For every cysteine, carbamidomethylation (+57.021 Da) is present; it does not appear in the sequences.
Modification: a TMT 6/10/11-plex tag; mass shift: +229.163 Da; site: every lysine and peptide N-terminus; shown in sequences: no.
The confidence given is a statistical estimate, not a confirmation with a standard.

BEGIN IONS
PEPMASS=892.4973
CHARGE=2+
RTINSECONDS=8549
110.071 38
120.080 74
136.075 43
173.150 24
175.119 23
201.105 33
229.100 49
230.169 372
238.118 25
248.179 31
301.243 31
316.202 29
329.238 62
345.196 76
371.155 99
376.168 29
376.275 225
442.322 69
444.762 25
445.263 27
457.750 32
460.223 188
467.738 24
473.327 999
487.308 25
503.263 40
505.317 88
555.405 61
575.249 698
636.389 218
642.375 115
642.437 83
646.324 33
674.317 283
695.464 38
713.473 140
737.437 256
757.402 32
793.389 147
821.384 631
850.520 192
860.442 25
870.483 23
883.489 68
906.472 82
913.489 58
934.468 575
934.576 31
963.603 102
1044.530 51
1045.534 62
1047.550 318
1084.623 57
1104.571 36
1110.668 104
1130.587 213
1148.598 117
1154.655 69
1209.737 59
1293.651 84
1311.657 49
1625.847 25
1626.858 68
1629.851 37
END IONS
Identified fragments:
  376.275 y1
  473.327 y2
  636.389 y3
  737.437 y4
  850.520 y5
  963.603 y6
  1110.668 y7
  1209.737 y8
  345.196 b1
  460.223 b2
  575.249 b3
  674.317 b4
  821.384 b5
  934.468 b6
  1047.550 b7
  1148.598 b8
  1311.657 b9
  1130.587 b8-H2O
  1293.651 b9-H2O
  646.324 a4
  793.389 a5
  906.472 a6
  883.489 prec-H2O++
  120.080 F immonium
  136.075 Y immonium
  230.169 cleaved tag
Interpretation: DDDVFIITYPK
ID confidence: near certain, 99%
Theoretical neutral mass: 1782.9809 Da | Precursor error: -0.5 ppm | Explained intensity: 77% | From protein: Sulfotransferase (LOC101091113, A0ABI7XJ22) | Organism: Felis catus | Observed mass: 1782.980 Da | Order not fixed by the main ion series: none

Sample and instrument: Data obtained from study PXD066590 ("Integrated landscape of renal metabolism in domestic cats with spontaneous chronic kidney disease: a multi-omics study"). In terms of species, the sample is from Felis catus. Sample details: material: kidney cortex. The sample was digested using trypsin. The instrument in this experiment was Orbitrap Fusion Lumos.